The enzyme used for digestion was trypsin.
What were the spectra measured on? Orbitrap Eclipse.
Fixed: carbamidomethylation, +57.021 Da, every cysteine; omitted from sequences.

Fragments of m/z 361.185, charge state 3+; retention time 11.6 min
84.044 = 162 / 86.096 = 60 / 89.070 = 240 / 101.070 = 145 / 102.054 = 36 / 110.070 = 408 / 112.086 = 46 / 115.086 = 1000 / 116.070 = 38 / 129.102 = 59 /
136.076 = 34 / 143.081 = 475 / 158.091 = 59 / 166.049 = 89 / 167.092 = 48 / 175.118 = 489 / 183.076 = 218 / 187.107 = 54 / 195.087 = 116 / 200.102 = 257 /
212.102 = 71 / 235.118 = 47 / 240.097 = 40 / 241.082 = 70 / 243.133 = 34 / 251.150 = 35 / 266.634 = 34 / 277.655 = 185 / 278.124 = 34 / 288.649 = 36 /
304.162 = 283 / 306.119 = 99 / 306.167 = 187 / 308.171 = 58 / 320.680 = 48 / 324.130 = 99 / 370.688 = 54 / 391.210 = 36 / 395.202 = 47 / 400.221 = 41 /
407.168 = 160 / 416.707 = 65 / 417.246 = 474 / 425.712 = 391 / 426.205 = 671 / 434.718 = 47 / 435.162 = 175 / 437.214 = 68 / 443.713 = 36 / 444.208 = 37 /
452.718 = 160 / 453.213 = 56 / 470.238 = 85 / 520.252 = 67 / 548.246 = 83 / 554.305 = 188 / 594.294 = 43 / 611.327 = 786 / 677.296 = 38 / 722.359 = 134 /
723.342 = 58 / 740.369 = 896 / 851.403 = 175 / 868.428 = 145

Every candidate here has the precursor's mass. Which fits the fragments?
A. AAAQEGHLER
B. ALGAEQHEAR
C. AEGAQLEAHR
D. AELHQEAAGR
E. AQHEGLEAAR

A - AAAQEGHLER.

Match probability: 0.99
Ions assigned: Imm-E-H2O = 84.044; Imm-L/I = 86.096; Imm-Q = 101.070; Imm-E = 102.054; Imm-H = 110.070; Imm-R-NH3 = 112.086; a2 = 115.086; b2 = 143.081; y1-NH3 = 158.091; int(GH-CO) = 167.092; y1 = 175.118; int(GH) = 195.087; int(AQ) = 200.102; int(LE) = 243.133; int(HL) = 251.150; y4^2 = 277.655; y2 = 304.162; int(EGH-H2O) = 306.119; y5^2 = 306.167; int(GHL) = 308.171; int(EGH) = 324.130; y6^2 = 370.688; y3-NH3 = 400.221; y3 = 417.246; y7-H2O^2 = 425.712; y7-NH3^2 = 426.205; y7^2 = 434.718; int(EGHL) = 437.214; b5-H2O = 453.213; y8^2 = 470.238; y4 = 554.305; y5-NH3 = 594.294; y5 = 611.327; y6-H2O = 722.359; y6-NH3 = 723.342; y6 = 740.369; y7-NH3 = 851.403; y7 = 868.428